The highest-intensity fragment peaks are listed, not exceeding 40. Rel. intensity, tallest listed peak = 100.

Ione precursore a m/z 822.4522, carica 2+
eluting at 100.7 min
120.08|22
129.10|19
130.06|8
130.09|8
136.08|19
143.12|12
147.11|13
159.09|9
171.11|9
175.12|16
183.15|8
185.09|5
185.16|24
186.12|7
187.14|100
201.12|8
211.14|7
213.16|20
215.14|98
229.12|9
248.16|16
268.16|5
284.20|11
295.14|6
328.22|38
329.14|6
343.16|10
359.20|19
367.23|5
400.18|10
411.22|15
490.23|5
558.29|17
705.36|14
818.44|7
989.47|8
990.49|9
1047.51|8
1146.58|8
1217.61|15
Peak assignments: {"a2": 187.14, "b2": 215.14, "b3": 328.22, "internal-LV-CO": 185.16, "imm(F)": 120.08, "internal-LV": 213.16, "y1-H2O": 129.10, "imm(Y)": 136.08, "y4": 558.29, "y2": 248.16, "y10": 1217.61, "y3": 411.22, "y5": 705.36, "y1": 147.11, "internal-VA-CO": 143.12, "internal-LVA": 284.20, "internal-AVND": 400.18, "internal-NDI": 343.16, "internal-VA": 171.11, "internal-DI": 229.12, "y8": 1047.51, "internal-DI-CO": 201.12, "y9": 1146.58, "y1-NH3": 130.09, "y6": 818.44, "internal-VND": 329.14, "internal-FF": 295.14}
ID: TILVAVNDIFFYTK
Reliability: confident
Other contenders: nothing close
Modifications: none | Calculated mass: 1642.8970 Da | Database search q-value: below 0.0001 | From protein: Response regulatory domain-containing protein (NITMOv2_0945, A0A0K2G929) | Neutral mass: 1642.890 Da

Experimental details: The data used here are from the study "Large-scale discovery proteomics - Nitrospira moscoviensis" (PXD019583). The sample is from Nitrospira moscoviensis. Conditions of this sample: run type: fraction series; strain: M-1; genome: NZ_CP011801.1; material: cells; medium: NOB mineral salts medium with nitrite; setting: membrane bioreactor, steady state; extract: soluble protein fraction, high pH reversed-phase fractionated; fraction: high pH fraction 6. Digest: trypsin. MS used: Q Exactive.